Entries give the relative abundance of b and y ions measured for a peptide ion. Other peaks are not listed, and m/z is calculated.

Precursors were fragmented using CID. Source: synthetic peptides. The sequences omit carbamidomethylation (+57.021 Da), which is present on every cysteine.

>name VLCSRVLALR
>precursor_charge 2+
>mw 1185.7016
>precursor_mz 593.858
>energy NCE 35
MZ  Rel. Int.  assignment
175.119  210  y1
213.160  79  b2
286.200  39  y5^2
288.203  79  y2
358.200  26  b6^2
359.240  184  y3
364.250  53  y6^2
373.190  53  b3
407.767  105  y7^2
414.742  26  b7^2
450.260  53  b8^2
472.324  302  y4
487.782  184  y8^2
506.802  39  b9^2
544.324  145  y9^2
571.393  723  y5
616.324  184  b5
715.392  105  b6
727.494  26  y6
814.526  53  y7
828.476  223  b7
899.513  473  b8
974.556  39  y8
1012.597  999  b9

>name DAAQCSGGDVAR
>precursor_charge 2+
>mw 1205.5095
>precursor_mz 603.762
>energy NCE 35
MZ  Rel. Int.  assignment
175.119  20  y1
187.071  80  b2
246.156  130  y2
258.108  170  b3
345.224  100  y3
386.167  170  b4
411.182  10  y8^2
460.251  70  y4
475.211  470  y9^2
510.730  759  y10^2
517.273  120  y5
546.198  310  b5
574.294  370  y6
633.230  110  b6
661.326  569  y7
690.251  50  b7
747.273  20  b8
821.357  999  y8
862.300  80  b9
949.416  200  y9
961.368  120  b10
1020.453  40  y10
1032.405  110  b11

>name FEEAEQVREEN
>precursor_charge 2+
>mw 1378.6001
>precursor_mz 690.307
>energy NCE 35
MZ  Rel. Int.  assignment
262.103  21  y2
277.118  247  b2
323.661  10  y5^2
387.691  41  y6^2
391.146  62  y3
406.161  134  b3
452.212  21  y7^2
477.198  134  b4
495.238  41  b8^2
547.247  999  y4
552.252  124  y9^2
559.759  196  b9^2
606.241  227  b5
616.773  433  y10^2
624.281  979  b10^2
646.315  463  y5
734.299  206  b6
774.374  319  y6
833.368  525  b7
903.417  319  y7
974.454  278  y8
989.469  268  b8
1103.496  278  y9
1118.511  144  b9
1232.539  21  y10
1247.554  206  b10

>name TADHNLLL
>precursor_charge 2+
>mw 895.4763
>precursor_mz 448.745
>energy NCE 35
MZ  Rel. Int.  assignment
132.102  150  y1
245.186  140  y2
288.119  20  b3
305.190  20  y5^2
326.656  80  b6^2
358.270  20  y3
362.703  20  y6^2
383.198  679  b7^2
609.372  20  y5
652.305  340  b6
724.399  30  y6
765.389  999  b7

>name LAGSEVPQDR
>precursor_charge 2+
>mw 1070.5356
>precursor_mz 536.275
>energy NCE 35
MZ  Rel. Int.  assignment
175.119  10  y1
185.128  60  b2
242.150  20  b3
290.146  10  y2
329.182  40  b4
372.188  10  y6^2
418.204  20  y3
444.215  70  y8^2
458.225  90  b5
479.733  50  y9^2
515.257  999  y4
557.293  300  b6
614.326  300  y5
743.368  160  y6
782.404  10  b8
830.400  50  y7
887.422  350  y8
897.431  30  b9
958.459  30  y9

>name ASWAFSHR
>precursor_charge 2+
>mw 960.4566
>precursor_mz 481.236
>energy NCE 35
MZ  Rel. Int.  assignment
159.076  180  b2
175.119  60  y1
273.643  20  y4^2
309.161  30  y5^2
312.178  100  y2
345.156  150  b3
394.180  90  b7^2
399.210  410  y3
402.201  999  y6^2
416.193  150  b4
445.717  410  y7^2
546.278  909  y4
563.261  50  b5
617.315  669  y5
650.293  20  b6
787.352  60  b7
803.395  150  y6

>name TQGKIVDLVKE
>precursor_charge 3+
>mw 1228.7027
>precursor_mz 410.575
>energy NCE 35
MZ  Rel. Int.  assignment
148.060  30  y1
230.114  180  b2
244.658  20  y4^2
276.155  50  y2
302.171  20  y5^2
314.195  60  b6^2
351.705  30  y6^2
371.708  100  b7^2
375.224  110  y3
415.230  10  b4
428.250  40  b8^2
472.295  30  y8^2
477.785  10  b9^2
488.308  110  y4
500.806  999  y9^2
528.314  50  b5
541.832  30  b10^2
564.835  80  y10^2
603.335  200  y5
627.382  20  b6
702.403  30  y6
742.409  20  b7
815.487  40  y7
954.562  20  b9

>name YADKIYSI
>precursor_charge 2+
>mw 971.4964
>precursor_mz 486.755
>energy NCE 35
MZ  Rel. Int.  assignment
219.134  290  y2
235.108  350  b2
350.135  70  b3
382.197  120  y3
421.208  190  b7^2
478.230  390  b4
495.281  10  y4
591.314  160  b5
623.376  80  y5
738.403  999  y6
754.377  470  b6
809.440  160  y7
841.409  410  b7